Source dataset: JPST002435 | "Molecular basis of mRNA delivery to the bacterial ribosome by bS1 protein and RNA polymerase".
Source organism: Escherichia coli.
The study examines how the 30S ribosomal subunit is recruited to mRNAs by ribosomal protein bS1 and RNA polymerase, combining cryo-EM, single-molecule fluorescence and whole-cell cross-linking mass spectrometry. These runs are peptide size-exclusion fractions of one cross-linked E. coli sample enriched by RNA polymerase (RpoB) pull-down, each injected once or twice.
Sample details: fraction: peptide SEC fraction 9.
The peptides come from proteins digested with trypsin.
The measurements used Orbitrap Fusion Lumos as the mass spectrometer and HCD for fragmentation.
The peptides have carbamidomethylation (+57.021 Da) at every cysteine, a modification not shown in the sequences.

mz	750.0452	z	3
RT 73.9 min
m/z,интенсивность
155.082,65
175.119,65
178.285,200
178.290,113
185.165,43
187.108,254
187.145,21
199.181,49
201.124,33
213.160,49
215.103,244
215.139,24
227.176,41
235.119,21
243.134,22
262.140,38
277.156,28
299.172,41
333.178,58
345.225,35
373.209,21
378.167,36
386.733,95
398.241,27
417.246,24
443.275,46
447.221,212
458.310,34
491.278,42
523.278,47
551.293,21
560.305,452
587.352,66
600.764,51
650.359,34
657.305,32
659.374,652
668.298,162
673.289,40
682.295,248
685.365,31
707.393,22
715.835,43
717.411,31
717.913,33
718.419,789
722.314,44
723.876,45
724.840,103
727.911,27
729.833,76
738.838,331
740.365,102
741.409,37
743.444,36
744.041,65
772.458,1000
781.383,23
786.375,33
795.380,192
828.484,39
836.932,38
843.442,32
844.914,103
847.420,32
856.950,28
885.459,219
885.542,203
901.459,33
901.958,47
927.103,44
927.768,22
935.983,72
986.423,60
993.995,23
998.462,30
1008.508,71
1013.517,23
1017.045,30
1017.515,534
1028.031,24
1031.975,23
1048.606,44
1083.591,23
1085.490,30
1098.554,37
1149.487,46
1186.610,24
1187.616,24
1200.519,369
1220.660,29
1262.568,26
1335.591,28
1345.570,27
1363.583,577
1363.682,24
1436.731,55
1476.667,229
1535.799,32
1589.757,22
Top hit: AE[Methyl]YTPHVDTGDYIIVLNADK
Reliability: 90%
Other contenders: none
Mods: methylation on E2; Molecular formula: C101H154N24O34; Calculated mass: 2247.1059 Da; Error: +3.5 ppm; Cleavages seen: 16 of 19; Residues the ladder does not order: A1-E2, D8-T9, D19-K20
Interpreted peaks: 772.458 y7 | 659.374 y6 | 1363.583 b12 | 1017.515 y18^2 | 560.305 y5 | 1200.519 b11 | 738.838 b13^2 | 187.108 a2 | 682.295 b12^2 | 215.103 b2 | 1476.667 b13 | 885.459 y16^2 | 447.221 y4 | 885.542 y8 | 795.380 b14^2 | 844.914 b15^2 | 386.733 y7^2 | 729.833 b13-H2O^2 | 935.983 y17^2 | 1008.508 y18-H2O^2 | 744.041 precursor-H2O^3 | 333.178 y3 | 1436.731 y13 | 600.764 b11^2 | 213.160 int(IV) | 199.181 int(II-CO) | 901.958 b16^2 M+1 | 443.275 y8^2 | 1048.606 y9 | 185.165 int(IV-CO) | 299.172 int(LNA) | 227.176 int(II) | 673.289 b12-H2O^2 | 262.140 y2 | 836.932 y15^2 | 378.167 b3 | 901.459 b16^2 | 786.375 b14-H2O^2 | 1535.799 y14 | 1085.490 b10 | 1220.660 y11 | 277.156 int(YI) | 1335.591 a12 | 1345.570 b12-H2O | 398.241 int(VLNA) | 993.995 b18^2 | 1589.757 b14 | 235.119 int(PH)